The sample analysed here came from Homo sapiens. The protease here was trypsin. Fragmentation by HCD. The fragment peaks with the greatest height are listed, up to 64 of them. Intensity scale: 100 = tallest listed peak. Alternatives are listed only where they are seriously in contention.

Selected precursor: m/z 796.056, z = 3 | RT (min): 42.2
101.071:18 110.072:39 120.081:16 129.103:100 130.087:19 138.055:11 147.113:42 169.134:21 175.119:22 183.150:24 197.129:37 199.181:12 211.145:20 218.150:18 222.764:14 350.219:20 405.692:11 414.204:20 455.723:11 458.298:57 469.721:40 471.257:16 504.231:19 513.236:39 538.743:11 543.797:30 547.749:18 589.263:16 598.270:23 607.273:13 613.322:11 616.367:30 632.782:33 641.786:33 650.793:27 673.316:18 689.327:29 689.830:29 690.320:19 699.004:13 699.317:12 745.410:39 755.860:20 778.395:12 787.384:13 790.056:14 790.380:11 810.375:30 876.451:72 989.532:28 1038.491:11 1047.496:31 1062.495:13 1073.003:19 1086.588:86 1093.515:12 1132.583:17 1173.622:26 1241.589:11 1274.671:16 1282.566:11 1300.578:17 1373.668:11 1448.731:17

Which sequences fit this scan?
* KLNDSDHQSSTSPLMEGTPTIK (99%)

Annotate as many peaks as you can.
101.071 imm(Q), 110.072 imm(H), 129.103 y1-18, 130.087 y1-17, 147.113 y1, 183.150 internal-PL-28, 211.145 internal-PL, 405.692 b7(2+), 458.298 y4, 469.721 b8(2+), 471.257 b4, 504.231 b9-18(2+), 513.236 b9(2+), 543.797 y10(2+), 547.749 b10-18(2+), 598.270 b11-18(2+), 607.273 b11(2+), 616.367 y6, 641.786 b12-18(2+), 650.793 b12(2+), 673.316 b6, 690.320 b13-18(2+), 699.317 b13(2+), 745.410 y7, 755.860 b14(2+), 790.056 prec-18(3+), 790.380 prec-17(3+), 810.375 b7, 876.451 y8, 989.532 y9, 1073.003 y20(2+), 1086.588 y10, 1173.622 y11, 1274.671 y12, 1282.566 b12-18, 1300.578 b12, 1448.731 y14

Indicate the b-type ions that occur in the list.
b4, b6, b7, b8, b9, b11, b12, b13 and b14.

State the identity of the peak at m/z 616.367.
The ion observed at m/z 616.367 is y6. It represents the last 6 residues (GTPTIK), charge 1+.